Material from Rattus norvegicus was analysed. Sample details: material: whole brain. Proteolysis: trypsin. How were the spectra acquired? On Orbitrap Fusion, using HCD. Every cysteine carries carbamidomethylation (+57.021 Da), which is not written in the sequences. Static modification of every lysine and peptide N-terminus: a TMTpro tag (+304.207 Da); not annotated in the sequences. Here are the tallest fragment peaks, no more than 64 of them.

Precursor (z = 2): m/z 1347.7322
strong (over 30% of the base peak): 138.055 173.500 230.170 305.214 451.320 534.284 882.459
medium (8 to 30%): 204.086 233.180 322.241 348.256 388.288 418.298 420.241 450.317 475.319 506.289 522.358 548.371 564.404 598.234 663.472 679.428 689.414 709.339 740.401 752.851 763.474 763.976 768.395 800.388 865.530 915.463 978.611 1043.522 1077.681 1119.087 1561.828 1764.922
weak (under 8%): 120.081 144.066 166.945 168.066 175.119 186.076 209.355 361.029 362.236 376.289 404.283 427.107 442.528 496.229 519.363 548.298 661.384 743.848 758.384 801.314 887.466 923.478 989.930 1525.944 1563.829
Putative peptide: DNPHFQSGETSIVISDVLK
Confidence in the match: confident
Other candidates: n/a
PTMs: only the fixed ones | Mass error: -0.9 ppm | Matched intensity: 44% | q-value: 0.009 | Order not fixed by the main ion series: P3-H4, S7-T10, S15-D16
Explained peaks: 451.320 = y1; 564.404 = y2; 663.472 = y3; 865.530 = y5; 978.611 = y6; 1077.681 = y7; 420.241 = b1; 534.284 = b2; 768.395 = b4; 915.463 = b5; 1043.522 = b6; 709.339 = b10^2; 752.851 = b11^2; 743.848 = b11-H2O^2; 800.388 = b12-H2O^2; 506.289 = a2; 740.401 = a4; 887.466 = a5; 496.229 = internal-NPHF; 120.081 = F immonium; 305.214 = tag ion